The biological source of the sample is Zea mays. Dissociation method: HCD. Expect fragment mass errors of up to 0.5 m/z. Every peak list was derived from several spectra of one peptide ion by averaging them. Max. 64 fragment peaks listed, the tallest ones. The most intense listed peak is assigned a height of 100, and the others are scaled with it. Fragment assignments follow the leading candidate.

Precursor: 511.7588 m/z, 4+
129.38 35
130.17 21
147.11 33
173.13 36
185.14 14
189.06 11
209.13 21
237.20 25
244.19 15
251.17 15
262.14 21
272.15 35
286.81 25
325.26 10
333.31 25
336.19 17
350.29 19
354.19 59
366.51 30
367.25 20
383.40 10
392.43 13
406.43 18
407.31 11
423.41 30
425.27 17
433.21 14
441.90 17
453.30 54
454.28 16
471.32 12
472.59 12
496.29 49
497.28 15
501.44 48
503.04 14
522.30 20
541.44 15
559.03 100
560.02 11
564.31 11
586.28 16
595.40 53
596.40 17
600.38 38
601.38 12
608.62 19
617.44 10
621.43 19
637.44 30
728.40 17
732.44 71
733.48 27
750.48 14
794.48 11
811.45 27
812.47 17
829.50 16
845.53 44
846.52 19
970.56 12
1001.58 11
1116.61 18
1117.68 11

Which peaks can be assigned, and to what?
y10++ 559.03 | y6 732.44 | b3 354.19 | b4 453.30 | y5 595.40 | y4 496.29 | y9++ 501.44 | y7 845.53 | b5 or b11++ 600.38 | y1 147.11 | y7++ 423.41 | b7-H2O 811.45 | y6 M+1 733.48 | y3 333.31 | y2 262.14 | b9++ 522.30 | y11++ 608.62 | y7 M+1 846.52 | y10 1116.61 | b3-H2O 336.19 | y5 M+1 596.40 | b6 728.40 | a4 425.27 | b7 829.50 | b4 M+1 454.28 | y2-H2O 244.19 | y4 M+1 497.28 | y9 1001.58 | a2 189.06 | y10 M+1 1117.68

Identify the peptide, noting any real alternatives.
1) SEHVFQTVDGVIHVYADK, 0.99

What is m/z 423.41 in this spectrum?
m/z 423.41 is identified as y7++, representing the last 7 residues (IHVYADK), charge 2+.